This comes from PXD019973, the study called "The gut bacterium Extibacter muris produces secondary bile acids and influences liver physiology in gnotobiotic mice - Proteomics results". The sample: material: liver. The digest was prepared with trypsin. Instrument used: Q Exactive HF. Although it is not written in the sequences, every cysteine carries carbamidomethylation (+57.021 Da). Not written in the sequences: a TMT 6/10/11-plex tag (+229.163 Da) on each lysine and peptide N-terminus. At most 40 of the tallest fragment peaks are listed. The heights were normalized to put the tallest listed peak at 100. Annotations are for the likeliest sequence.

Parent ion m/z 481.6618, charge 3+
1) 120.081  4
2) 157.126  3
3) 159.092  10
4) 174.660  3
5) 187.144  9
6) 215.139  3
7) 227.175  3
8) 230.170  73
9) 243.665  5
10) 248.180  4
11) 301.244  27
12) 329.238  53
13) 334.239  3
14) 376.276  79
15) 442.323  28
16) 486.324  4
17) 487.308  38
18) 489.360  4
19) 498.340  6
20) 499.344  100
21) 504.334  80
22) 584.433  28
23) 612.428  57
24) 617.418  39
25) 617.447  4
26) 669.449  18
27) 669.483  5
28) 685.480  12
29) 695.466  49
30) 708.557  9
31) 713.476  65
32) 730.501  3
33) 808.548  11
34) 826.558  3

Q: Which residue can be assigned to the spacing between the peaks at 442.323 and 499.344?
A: Measured gap 57.021 versus residue mass 57.021: a match to glycine (G).

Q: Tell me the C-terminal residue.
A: Lysine (K).

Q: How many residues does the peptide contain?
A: Peptide length = 9 residues.

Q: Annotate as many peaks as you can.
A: y(1) +K (376.28) | y(2) +Q (504.33) | y(3) +L (617.42) | y(4) +L (730.50) | b(1) +V (329.24) | b(2) +L (442.32) | b(3) +G (499.34) | b(4) +L (612.43) | b(5) +T (713.48) | b(6) +L (826.56) | y(2)-H2O (486.32) | y(2)-NH3 (487.31) | b(5)-H2O (695.47) | b(6)-H2O (808.55) | a(1) (301.24) | a(4) (584.43) | a(5) (685.48) | internal LT-CO (187.14) | internal LT (215.14) | internal LL (227.18) | cleaved tag (230.17)

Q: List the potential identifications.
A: VLGLTLLQK
Estimated confidence: 99%
Lower-ranked matches: none in contention

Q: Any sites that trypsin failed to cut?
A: Count: 0.

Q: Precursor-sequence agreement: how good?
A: Expected m/z 481.6619; deviation -0.1 ppm.